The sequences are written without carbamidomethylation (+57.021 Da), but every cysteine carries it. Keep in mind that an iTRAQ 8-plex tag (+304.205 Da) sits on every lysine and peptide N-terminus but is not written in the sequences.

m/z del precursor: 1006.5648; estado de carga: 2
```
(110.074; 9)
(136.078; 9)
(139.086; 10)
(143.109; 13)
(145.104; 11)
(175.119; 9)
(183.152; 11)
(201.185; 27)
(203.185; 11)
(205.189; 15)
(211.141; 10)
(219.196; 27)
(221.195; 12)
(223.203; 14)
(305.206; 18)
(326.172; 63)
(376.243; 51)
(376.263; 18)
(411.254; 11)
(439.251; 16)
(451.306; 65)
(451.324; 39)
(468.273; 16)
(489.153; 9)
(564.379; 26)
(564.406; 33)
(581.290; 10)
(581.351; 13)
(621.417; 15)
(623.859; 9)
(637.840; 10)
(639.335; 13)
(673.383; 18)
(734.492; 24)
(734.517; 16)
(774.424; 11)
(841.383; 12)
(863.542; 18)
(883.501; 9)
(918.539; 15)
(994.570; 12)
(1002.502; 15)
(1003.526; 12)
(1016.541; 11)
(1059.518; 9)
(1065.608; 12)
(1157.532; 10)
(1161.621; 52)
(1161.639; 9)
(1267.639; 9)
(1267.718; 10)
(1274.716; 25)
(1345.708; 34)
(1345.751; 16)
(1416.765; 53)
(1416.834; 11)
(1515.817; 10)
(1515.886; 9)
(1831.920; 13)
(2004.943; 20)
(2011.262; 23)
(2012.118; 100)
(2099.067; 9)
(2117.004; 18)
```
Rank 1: APTEALEIMMGLK
Estimated confidence: probable, 90%
Theoretical neutral mass: 2011.1307 Da
Backbone bonds with an ion: 7 of 12
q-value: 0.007
Protein match: Microtubule-associated protein (MAP4, A0ABI8AQJ9)
Position in protein: 237-249
Peak assignments:
451.324: y1
564.406: y2
621.417: y3
883.501: y5
376.243: b1
774.424: b5
1016.541: b7
2012.118: parent

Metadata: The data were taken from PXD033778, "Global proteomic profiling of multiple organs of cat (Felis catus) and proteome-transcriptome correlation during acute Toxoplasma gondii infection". The sample was sourced from Felis catus. The sample: time: 7 days post-infection. The protein sample was treated with trypsin for digestion. Instrument of acquisition: TripleTOF 5600.